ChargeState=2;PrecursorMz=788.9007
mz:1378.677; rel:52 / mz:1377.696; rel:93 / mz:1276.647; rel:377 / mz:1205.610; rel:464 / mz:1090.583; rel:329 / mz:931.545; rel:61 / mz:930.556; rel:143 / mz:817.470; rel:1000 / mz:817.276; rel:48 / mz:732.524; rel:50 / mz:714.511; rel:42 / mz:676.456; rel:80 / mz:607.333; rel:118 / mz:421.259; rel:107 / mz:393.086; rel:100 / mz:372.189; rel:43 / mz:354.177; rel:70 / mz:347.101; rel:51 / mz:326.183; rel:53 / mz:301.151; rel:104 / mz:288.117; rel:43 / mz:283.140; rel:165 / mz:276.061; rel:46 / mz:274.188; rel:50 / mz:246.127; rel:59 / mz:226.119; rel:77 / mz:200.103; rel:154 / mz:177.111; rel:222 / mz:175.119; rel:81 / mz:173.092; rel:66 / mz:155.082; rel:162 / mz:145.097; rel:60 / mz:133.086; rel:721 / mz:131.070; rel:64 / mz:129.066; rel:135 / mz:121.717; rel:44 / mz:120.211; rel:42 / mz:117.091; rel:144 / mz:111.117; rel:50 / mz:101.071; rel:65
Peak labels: 101.071 a2 | 129.066 b2 | 145.097 AT-CO internal | 155.082 AT-H2O internal | 173.092 AT internal | 175.119 y1 | 200.103 b3 | 274.188 y2 | 283.140 b4-H2O | 288.117 TAD internal | 301.151 b4 | 347.101 ADC[+57.0215] internal | 354.177 b5-H2O | 372.189 b5 | 421.259 y3 | 607.333 y4 | 817.470 y6 | 930.556 y7 | 1090.583 y8 | 1205.610 y9 | 1276.647 y10 | 1377.696 y11
ID: GAATADC[+57.0215]LPIWFVR
Assignment confidence: almost certain
PTMs: carbamidomethylation on C7
Matched intensity: 67%
Cleavages seen: 11 of 13
Order taken from the database: G1-A2, P9-I10

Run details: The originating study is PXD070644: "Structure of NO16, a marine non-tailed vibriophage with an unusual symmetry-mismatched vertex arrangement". Species listed for the study: Vibrio anguillarum and Elsinorevirus NO16. Recorded for this sample: strain: NO16; material: purified virions; extract: S-Trap trypsin digestion; genome: MH730557. Digest: trypsin. Tandem mass spectra were obtained on Orbitrap Exploris 240 by means of HCD fragmentation.